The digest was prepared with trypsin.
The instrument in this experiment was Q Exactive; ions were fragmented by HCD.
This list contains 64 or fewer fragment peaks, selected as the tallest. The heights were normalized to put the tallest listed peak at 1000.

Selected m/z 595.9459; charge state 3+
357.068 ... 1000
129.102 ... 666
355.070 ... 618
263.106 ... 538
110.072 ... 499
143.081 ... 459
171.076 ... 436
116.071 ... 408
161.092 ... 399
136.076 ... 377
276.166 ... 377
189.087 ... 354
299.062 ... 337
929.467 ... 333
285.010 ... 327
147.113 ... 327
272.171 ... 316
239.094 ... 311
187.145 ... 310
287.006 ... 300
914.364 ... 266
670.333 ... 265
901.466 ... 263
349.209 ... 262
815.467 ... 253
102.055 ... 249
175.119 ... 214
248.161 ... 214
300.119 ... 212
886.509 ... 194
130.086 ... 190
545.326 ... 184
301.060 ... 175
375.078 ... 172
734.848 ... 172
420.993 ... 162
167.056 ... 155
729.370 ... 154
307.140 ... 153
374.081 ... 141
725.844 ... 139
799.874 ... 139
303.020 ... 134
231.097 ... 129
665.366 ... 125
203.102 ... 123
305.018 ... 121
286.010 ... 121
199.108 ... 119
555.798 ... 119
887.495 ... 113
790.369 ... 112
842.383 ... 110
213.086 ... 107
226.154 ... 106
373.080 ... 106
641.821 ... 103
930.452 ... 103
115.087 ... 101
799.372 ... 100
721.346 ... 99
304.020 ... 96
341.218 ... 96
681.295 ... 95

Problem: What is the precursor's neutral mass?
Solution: A neutral mass of 1784.816 Da follows from (m/z − 1.00728) × 3.

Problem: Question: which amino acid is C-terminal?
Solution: Lysine, written K.

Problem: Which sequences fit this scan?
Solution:
1. STEEGGDSHAGVNPVTTK (prob. 0.99)

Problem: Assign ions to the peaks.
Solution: 147.11 = y1; 248.16 = y2; 349.21 = y3; 545.33 = y5; 815.47 = y8; 886.51 = y9; 555.80 = y11++; 641.82 = y13++; 670.33 = y14++; 734.85 = y15++; 799.37 = y16++; 189.09 = b2; 129.10 = y1-H2O; 130.09 = y1-NH3; 116.07 = y2-NH3++; 725.84 = y15-H2O++; 790.37 = y16-H2O++; 171.08 = b2-H2O; 300.12 = b3-H2O; 161.09 = a2; 102.06 = E immonium; 110.07 = H immonium; 799.87 = y16++ isotope

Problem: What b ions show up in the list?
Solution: b2.

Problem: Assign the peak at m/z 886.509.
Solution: m/z 886.509 is labelled y9, which refers to the last 9 residues (AGVNPVTTK), charge 1+.

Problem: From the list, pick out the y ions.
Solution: y1, y2, y3, y5, y8, y9, y11, y13, y14, y15 and y16.